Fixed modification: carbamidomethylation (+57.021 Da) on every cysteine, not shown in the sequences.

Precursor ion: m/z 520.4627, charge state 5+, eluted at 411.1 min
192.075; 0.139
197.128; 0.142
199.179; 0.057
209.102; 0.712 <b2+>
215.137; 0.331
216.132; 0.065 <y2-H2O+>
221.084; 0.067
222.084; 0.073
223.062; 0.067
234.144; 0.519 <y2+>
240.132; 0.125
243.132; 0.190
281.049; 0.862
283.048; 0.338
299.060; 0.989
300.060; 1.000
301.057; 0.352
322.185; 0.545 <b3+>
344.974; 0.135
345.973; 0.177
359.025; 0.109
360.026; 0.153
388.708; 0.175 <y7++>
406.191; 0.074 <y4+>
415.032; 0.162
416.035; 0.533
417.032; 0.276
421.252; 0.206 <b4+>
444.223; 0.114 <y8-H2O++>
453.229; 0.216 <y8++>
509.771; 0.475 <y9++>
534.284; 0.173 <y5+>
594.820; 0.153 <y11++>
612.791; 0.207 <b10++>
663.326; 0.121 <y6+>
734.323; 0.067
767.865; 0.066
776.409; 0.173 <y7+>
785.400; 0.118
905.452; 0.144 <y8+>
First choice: AHLVFDFHQEADGLLELEKGDSK, 99%
Molecular formula: C116H176N30O38 | Calculated mass: 2597.2762 Da | Precursor mass error: +0.4 ppm | Intensity explained: 38% | Bond coverage: 12 of 22 | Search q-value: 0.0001 | Measured neutral mass: 2597.277 Da | Order taken from the database: A1-H2, F5-E10, A11-D12, G13-L14, G20-D21, S22-K23

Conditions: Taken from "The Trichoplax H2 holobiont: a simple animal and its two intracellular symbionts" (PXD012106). Sample from Trichoplax sp. H2. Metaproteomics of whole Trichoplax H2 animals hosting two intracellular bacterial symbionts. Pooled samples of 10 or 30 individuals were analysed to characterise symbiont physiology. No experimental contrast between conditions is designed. Recorded for this sample: material: whole animals. Proteins were digested with trypsin. The spectra come from Q Exactive, and fragmentation was by HCD.